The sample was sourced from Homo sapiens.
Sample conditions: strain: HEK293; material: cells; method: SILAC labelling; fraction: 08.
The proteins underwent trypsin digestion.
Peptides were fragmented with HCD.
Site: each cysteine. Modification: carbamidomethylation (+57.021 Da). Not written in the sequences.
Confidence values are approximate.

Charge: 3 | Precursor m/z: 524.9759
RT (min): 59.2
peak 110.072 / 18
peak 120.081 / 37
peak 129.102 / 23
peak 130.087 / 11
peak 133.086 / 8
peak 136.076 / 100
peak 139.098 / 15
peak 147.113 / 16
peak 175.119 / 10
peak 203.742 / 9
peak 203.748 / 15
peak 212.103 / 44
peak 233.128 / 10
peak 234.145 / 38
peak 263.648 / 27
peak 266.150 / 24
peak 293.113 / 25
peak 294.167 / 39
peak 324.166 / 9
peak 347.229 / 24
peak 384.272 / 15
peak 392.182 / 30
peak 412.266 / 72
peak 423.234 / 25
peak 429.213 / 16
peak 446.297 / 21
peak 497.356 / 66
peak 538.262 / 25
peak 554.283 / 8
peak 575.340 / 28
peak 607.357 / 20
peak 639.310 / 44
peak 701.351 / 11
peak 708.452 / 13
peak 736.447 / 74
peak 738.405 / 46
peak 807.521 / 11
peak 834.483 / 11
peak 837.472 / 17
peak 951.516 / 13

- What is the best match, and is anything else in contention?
  RLAALPNVYEVISK (secure)

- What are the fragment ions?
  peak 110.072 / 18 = ?
peak 120.081 / 37 = ?
peak 129.102 / 23 = y1-H2O
peak 130.087 / 11 = y1-NH3
peak 133.086 / 8 = ?
peak 136.076 / 100 = immonium Y
peak 139.098 / 15 = ?
peak 147.113 / 16 = y1
peak 175.119 / 10 = ?
peak 203.742 / 9 = ?
peak 203.748 / 15 = ?
peak 212.103 / 44 = PN internal
peak 233.128 / 10 = ?
peak 234.145 / 38 = y2
peak 263.648 / 27 = ?
peak 266.150 / 24 = ?
peak 293.113 / 25 = YE internal
peak 294.167 / 39 = ?
peak 324.166 / 9 = ?
peak 347.229 / 24 = y3
peak 384.272 / 15 = a4
peak 392.182 / 30 = VYE internal
peak 412.266 / 72 = b4
peak 423.234 / 25 = ?
peak 429.213 / 16 = ?
peak 446.297 / 21 = y4
peak 497.356 / 66 = ?
peak 538.262 / 25 = ?
peak 554.283 / 8 = ?
peak 575.340 / 28 = y5
peak 607.357 / 20 = ?
peak 639.310 / 44 = ?
peak 701.351 / 11 = ?
peak 708.452 / 13 = a7
peak 736.447 / 74 = b7
peak 738.405 / 46 = y6
peak 807.521 / 11 = ?
peak 834.483 / 11 = ?
peak 837.472 / 17 = y7
peak 951.516 / 13 = y8